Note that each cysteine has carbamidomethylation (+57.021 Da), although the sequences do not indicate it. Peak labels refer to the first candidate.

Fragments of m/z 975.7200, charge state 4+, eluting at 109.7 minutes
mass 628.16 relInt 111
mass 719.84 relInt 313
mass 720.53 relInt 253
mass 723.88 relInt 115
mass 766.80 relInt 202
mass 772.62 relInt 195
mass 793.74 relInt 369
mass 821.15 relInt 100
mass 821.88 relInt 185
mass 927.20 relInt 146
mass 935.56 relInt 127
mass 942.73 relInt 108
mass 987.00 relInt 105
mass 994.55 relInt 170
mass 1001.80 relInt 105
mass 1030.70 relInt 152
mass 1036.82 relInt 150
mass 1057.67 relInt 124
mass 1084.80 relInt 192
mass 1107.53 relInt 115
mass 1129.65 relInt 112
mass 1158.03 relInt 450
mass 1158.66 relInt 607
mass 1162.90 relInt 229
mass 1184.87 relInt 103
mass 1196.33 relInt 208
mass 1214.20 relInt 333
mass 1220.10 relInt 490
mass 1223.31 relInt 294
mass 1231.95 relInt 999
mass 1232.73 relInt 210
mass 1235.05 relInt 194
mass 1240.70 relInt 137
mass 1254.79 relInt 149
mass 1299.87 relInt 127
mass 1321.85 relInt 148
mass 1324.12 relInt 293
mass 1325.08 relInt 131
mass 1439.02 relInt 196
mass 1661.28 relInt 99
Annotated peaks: y9 = 994.55 | y11 = 1254.79 | y11²⁺ = 628.16 | y13 = 1439.02 | y14²⁺ = 793.74 | b9 = 1001.80 | b10 = 1129.65 | b20²⁺ = 1084.80 | b21³⁺ = 772.62 | b22²⁺ = 1231.95 | b22³⁺ = 821.88 | b24²⁺ = 1324.12 | b30²⁺ = 1661.28 | b32³⁺ = 1196.33 | a12 = 1299.87
Leading candidate: SQDVNELSKQPTPDKAEDNAFFPSPYSLSQYTAPK, fairly confident
Modified residues: none
Molecular formula: C173H259N43O60
Monoisotopic mass: 3898.8537 Da
Precursor mass error: -0.7 ppm
Backbone bonds with an ion: 9 of 34
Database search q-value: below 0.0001
Protein's organism: Staphylococcus aureus

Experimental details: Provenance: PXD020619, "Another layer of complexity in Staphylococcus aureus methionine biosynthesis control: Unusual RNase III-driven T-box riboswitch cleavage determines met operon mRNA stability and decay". Organism(s): Staphylococcus aureus subsp. aureus str. Newman. Enzyme used for proteolysis: trypsin. Tandem mass spectra were obtained by CID. Low-resolution MS/MS; allow 0.5 m/z on fragment masses.